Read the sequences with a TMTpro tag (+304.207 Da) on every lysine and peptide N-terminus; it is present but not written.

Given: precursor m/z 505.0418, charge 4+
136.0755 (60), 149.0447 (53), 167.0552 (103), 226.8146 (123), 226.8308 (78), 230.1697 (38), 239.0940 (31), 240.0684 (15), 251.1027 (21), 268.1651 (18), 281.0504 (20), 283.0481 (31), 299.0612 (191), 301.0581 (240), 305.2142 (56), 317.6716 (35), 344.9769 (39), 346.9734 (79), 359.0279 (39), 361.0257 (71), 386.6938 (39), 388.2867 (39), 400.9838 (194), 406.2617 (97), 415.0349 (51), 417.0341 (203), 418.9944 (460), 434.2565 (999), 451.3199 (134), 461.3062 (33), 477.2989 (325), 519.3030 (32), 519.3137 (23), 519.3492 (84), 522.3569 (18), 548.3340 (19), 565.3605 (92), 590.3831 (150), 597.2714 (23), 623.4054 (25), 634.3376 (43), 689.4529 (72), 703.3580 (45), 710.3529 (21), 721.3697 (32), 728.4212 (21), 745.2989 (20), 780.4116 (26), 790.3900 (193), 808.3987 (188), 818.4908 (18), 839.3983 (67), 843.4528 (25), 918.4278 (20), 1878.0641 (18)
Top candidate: TIAVEATLADYNK, probable
Chemical formula: C78[13C]14H151N17[15N]4O28
Error: -0.4 ppm
Share of listed intensity explained: 16%
Backbone bonds with an ion: 9 of 12
Protein's organism: Bdellovibrio bacteriovorus
Measured neutral mass: 2016.138 Da
Peak assignments:
| m/z | ion |
|---|---|
| 451.3199 | y1 |
| 565.3605 | y2 |
| 728.4212 | y3 |
| 843.4528 | y4 |
| 406.2617 | b1 |
| 519.3492 | b2 |
| 590.3831 | b3 |
| 689.4529 | b4 |
| 818.4908 | b5 |
| 548.3340 | y2-NH3 |
| 136.0755 | imm. Y |
| 305.2142 | whole tag |

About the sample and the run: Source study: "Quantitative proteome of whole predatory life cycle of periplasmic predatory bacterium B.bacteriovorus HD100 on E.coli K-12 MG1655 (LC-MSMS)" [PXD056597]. The sample material stems from Bdellovibrio bacteriovorus HD100. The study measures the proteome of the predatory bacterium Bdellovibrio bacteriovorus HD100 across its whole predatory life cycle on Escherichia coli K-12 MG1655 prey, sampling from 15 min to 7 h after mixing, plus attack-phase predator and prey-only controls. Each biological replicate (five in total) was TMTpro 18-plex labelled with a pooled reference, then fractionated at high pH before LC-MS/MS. Sample conditions: strain: HD100 and K-12 MG1655; material: cell pellet; genotype: wild type; medium: Ca/HEPES buffer. Enzyme: trypsin. Data acquired on Orbitrap Fusion Lumos.